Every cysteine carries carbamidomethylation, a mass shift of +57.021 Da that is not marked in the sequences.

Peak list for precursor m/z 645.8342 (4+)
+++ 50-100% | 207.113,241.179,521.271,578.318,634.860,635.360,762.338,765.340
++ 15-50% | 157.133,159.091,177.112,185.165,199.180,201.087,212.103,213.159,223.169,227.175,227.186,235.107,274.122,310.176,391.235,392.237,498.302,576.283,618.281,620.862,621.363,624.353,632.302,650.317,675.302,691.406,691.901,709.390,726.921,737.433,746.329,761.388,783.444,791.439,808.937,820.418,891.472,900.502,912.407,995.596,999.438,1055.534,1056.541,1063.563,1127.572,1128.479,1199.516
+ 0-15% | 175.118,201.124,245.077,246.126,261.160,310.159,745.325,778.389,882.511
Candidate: ALDKRQAVLCILAESFDEPNYK
P(correct): 99%
Alternatives: none found
Calculated monoisotopic mass: 2579.3054 Da
Mass error: +0.9 ppm
Share of listed intensity explained: 44%
Bond coverage: 13 of 21
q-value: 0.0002
Protein: Small ribosomal subunit protein eS12 (RpS12, P80455)
Location: 48-69
Observed mass: 2579.308 Da
Residues whose order the peaks leave open: A1-A7, P19-N20, Y21-K22
Ions assigned: y(2) (310.176); y(4) (521.271); y(5) (650.317); y(6) (765.340); y(7) (912.407); y(8) (999.438); y(9) (1128.479); y(10) (1199.516); b(7) (783.444); b(8) (882.511); b(9) (995.596); b(9)++ (498.302); b(10)++ (578.318); b(11)++ (634.860); b(12)++ (691.406); b(13)++ (726.921); b(14)++ (791.439); y(5)-H2O (632.302); b(20)-NH3++ (1127.572); a(2) (157.133); b(11)++ M+1 (635.360); b(12)++ M+1 (691.901)

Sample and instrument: Sample organism: Drosophila melanogaster. TurboID proximity labeling in Drosophila ovaries was used to map the proximal proteome of the piRNA biogenesis endoribonuclease Zucchini (Zuc). Biotinylated peptides from ovaries expressing Zuc-TurboID were compared with a control TurboID construct, here a nuclear export signal (NES) TurboID. Conditions of this sample: material: ovary; extract: streptavidin-enriched biotinylated peptides. For digestion, trypsin was used. Instrument = Orbitrap Eclipse; fragmentation = HCD.